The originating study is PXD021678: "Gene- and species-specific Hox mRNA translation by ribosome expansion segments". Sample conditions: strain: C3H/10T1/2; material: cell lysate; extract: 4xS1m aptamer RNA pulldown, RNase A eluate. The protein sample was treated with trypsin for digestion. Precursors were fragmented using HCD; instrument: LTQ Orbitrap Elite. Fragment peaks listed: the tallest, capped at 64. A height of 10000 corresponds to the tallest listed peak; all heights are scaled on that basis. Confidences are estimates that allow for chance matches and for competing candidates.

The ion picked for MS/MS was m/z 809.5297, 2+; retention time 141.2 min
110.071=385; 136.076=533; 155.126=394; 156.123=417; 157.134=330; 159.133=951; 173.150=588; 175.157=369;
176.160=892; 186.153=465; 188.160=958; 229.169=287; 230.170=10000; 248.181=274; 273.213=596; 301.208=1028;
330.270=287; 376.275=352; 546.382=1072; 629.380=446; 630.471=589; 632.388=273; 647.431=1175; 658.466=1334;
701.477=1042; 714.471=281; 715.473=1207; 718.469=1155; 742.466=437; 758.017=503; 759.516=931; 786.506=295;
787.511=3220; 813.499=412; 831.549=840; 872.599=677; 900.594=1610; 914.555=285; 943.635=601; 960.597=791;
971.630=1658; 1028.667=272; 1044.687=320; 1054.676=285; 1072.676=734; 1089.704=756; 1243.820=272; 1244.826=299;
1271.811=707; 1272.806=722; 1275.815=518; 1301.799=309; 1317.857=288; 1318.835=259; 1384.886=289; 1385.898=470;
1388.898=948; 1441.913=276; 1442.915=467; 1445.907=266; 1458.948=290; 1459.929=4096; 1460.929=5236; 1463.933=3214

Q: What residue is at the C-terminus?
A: Glycine, i.e. G.

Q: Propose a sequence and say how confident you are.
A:
  [TMT6plex]-AK[TMT6plex]ELATK[TMT6plex]LG [0.99]

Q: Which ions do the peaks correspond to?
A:
  230.170 whole tag
  273.213 a1+
  301.208 b1+
  546.382 y3+
  630.471 a2+
  647.431 y4+
  658.466 b2+
  715.473 b7++
  718.469 y5+
  759.516 a3+
  787.511 b3+
  831.549 y6+
  872.599 a4+
  900.594 b4+
  943.635 a5+
  960.597 y7+
  971.630 b5+
  1044.687 a6+
  1054.676 b6-H2O+
  1072.676 b6+
  1317.857 y8+